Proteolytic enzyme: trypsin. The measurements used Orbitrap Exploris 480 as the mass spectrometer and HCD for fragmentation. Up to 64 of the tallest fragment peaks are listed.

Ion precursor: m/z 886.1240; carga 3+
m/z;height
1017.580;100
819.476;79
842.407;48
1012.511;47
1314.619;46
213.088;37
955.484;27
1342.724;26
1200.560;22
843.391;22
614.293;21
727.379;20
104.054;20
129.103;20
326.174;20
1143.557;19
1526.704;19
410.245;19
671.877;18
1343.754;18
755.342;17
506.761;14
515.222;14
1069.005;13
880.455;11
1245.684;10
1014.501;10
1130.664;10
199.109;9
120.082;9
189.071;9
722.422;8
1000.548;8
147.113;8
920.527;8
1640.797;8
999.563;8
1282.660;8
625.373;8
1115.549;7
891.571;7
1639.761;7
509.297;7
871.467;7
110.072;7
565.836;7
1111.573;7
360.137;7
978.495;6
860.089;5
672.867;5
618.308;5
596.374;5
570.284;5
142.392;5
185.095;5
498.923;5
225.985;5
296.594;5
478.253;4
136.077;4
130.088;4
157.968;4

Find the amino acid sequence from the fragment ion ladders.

The precursor at m/z 886.1240 with charge 3+ has a neutral mass of 2655.350 Da.

Series: y; read from: C-terminus; start: water plus a proton (19.018):
y1 147.113: +128.095 = K
y? 625.373: +478.260 = a gap, left open
y? 722.422: +97.049 = P
y? 819.476: +97.054 = P
y? 920.527: +101.051 = T
y? 1017.580: +97.053 = P
y? 1130.664: +113.084 = L/I
y? 1245.684: +115.020 = D
y? 1342.724: +97.040 = P
From the last y ion up to MH+: 1313.63 = a gap, left open

b series, N-terminal residue first, counted from a proton (1.007):
b? 515.222: +514.215 = a gap, left open
b? 614.293: +99.071 = V
b? 727.379: +113.086 = L/I
b? 842.407: +115.028 = D
b? 955.484: +113.077 = L/I
b? 1012.511: +57.027 = G
b? 1143.557: +131.046 = M
b? 1200.560: +57.003 = G
b? 1314.619: +114.059 = N
b? 1526.704: +212.085 = tentatively D + P, order unknown

Putting the steps together: [514.215 Da]VLDLGMGNPDLPTPP[478.260 Da]K. This is not a full sequence. L is written for L/I.

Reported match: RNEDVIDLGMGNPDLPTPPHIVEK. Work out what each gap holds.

RNED accounts for the 514.215 gap (calc. 514.214).
HIVE accounts for the 478.260 gap (calc. 478.254).
The whole peptide comes to 2655.333 Da, against 2655.350 measured.

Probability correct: 99%
Annotation:
104.05 imm(M)
110.07 imm(H)
129.10 y1-H2O
130.09 y1-NH3
136.08 b2++
147.11 y1
185.10 internal PD-CO
189.07 internal GM
199.11 internal PT
213.09 internal PD
326.17 internal PDL
360.14 internal GMGN
410.25 y7++
478.25 b8++
506.76 b9++
509.30 y9++
515.22 b4
565.84 y10++
614.29 b5
625.37 y5
671.88 y12++
722.42 y6
727.38 b6
755.34 b14-NH3++
819.48 y7
842.41 b7
880.46 precursor-NH3+++
920.53 y8
955.48 b8
999.56 y9-H2O
1000.55 y9-NH3
1012.51 b9
1017.58 y9
1130.66 y10
1143.56 b10
1200.56 b11
1245.68 y11
1314.62 b12
1342.72 y12
1526.70 b14
1639.76 b15